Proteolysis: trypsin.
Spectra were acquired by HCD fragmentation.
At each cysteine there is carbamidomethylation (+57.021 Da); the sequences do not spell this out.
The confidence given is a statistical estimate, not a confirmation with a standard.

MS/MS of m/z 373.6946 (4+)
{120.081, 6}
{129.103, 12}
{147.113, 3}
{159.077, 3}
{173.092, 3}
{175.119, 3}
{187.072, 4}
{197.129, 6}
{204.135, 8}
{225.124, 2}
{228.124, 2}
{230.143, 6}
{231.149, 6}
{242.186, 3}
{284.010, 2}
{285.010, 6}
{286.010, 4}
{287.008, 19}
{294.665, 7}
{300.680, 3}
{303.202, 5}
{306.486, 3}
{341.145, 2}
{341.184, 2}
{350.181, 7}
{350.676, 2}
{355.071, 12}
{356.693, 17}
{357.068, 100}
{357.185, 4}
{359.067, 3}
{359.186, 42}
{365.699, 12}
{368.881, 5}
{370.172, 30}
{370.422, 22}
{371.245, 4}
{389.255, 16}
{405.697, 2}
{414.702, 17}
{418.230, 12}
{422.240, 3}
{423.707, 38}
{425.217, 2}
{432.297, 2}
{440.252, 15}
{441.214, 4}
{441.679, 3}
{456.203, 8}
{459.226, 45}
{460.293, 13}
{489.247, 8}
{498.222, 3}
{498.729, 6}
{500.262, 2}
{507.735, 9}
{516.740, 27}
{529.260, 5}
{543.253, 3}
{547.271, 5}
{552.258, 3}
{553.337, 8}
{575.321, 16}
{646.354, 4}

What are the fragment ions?
y1 (175.119) | y3²⁺ (230.143) | y4²⁺ (294.665) | y5²⁺ (359.186) | y6²⁺ (423.707) | y7²⁺ (459.226) | y7³⁺ (306.486) | y8²⁺ (516.740) | y9²⁺ (552.258) | b2 (242.186) | b3 (389.255) | b4 (460.293) | b5 (575.321) | b6 (646.354) | y5-H2O²⁺ (350.181) | y5-NH3²⁺ (350.676) | y6-H2O²⁺ (414.702) | y8-H2O²⁺ (507.735) | y9-H2O²⁺ (543.253) | b3-H2O (371.245) | a4 (432.297) | internal AD-CO (159.077) | internal AD (187.072) | imm. F (120.081)

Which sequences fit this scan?
KLFADAEEEQRR
Confidence: very strong, 99%

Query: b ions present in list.
b2, b3, b4, b5 and b6.

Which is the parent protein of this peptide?
Vesicle-fusing ATPase (NSF, P46459), residues 304 to 315.

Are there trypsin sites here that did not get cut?
Yes; the enzyme missed 2, after K1 and R11.

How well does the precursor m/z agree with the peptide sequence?
The theoretical value, m/z 373.6942, yields a relative error of +1.0 ppm.